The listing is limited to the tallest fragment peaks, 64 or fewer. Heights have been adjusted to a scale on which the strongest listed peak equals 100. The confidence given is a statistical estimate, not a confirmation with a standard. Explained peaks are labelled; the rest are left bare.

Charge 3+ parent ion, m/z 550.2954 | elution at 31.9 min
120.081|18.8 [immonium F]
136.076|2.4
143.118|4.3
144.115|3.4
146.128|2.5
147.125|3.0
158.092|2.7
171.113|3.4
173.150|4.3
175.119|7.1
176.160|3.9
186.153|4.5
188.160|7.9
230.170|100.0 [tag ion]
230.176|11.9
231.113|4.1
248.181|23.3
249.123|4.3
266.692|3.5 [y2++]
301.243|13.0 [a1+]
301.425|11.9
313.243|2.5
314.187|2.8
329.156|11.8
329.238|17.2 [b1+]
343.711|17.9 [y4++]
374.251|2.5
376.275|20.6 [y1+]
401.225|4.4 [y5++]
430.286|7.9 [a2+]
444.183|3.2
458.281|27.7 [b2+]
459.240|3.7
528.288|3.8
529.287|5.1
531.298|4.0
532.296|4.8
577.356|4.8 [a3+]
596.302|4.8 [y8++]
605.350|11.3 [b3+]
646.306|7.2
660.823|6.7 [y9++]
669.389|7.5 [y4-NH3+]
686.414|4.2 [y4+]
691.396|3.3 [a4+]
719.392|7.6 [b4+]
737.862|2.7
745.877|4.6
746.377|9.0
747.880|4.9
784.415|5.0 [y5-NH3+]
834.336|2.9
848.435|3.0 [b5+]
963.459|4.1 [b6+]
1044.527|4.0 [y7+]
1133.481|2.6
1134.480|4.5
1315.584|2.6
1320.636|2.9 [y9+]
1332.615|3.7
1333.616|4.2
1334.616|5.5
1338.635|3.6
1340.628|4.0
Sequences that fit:
* [TMT6plex]-VEFNEDGD[Dehydrated]RK[TMT6plex]: 0.90
Molecular formula: C66[13C]8H115N17[15N]2O23
Calculated monoisotopic mass: 1647.8622 Da
Mass error: +1.3 ppm
Share of listed intensity explained: 59%
Bonds covered: 8 of 9
From protein: Glutamate receptor ionotropic, NMDA 1 (Grin1, P35438)
Precursor neutral mass: 1647.864 Da

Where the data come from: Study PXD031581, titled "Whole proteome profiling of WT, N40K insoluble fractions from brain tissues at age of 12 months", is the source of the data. Sample: Mus musculus. Experimental condition: run type: fraction series; material: hippocampus; time: 12 months of age; extract: RIPA-insoluble fraction (8 M urea, 2% SDS); tmt mix: wild type and N40K transgenic; fraction: 30. Enzyme: trypsin. Mass spectrometer Q Exactive HF, fragmentation HCD.